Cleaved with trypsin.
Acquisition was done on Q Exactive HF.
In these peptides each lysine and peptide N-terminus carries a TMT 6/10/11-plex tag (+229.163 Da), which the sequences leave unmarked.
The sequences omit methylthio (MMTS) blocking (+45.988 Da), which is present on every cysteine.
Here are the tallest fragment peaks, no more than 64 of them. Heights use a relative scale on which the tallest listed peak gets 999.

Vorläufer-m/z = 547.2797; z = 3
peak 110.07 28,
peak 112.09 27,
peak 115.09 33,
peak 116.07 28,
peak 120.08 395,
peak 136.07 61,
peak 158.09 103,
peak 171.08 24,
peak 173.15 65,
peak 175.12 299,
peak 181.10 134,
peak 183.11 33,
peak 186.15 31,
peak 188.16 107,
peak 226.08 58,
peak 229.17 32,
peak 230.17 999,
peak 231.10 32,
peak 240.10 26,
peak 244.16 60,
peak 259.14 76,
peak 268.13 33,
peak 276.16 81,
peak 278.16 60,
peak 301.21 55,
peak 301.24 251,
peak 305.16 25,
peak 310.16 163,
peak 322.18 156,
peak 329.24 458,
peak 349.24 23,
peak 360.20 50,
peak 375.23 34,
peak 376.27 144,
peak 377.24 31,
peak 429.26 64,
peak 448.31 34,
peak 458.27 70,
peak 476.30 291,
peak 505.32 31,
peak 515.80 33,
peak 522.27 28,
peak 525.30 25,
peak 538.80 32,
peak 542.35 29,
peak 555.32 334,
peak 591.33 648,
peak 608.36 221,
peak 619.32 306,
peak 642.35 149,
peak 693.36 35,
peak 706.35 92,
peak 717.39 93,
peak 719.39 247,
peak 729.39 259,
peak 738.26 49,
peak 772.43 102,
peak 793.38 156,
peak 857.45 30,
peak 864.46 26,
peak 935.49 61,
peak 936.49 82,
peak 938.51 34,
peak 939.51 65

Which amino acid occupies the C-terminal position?
R = arginine.

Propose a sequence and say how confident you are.
VFDQQSSPM[+15.9949]VTR 99%

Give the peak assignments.
y1+ 175.12, y2+ 276.16, y3+ 375.23, y4+ 522.27, y5+ 619.32, y5++ 310.16, y6+ 706.35, y7+ 793.38, b1+ 329.24, b2+ 476.30, b3+ 591.33, b4+ 719.39, y1-NH3+ 158.09, y2-NH3+ 259.14, y4-CH4SO+ 458.27, y5-CH4SO+ 555.32, y5-CH4SO++ 278.16, y6-CH4SO+ 642.35, y7-CH4SO+ 729.39, y8-CH4SO+ 857.45, a1+ 301.24, a2+ 448.31, Imm-R-NH3 112.09, Imm-F 120.08, cleaved tag 230.17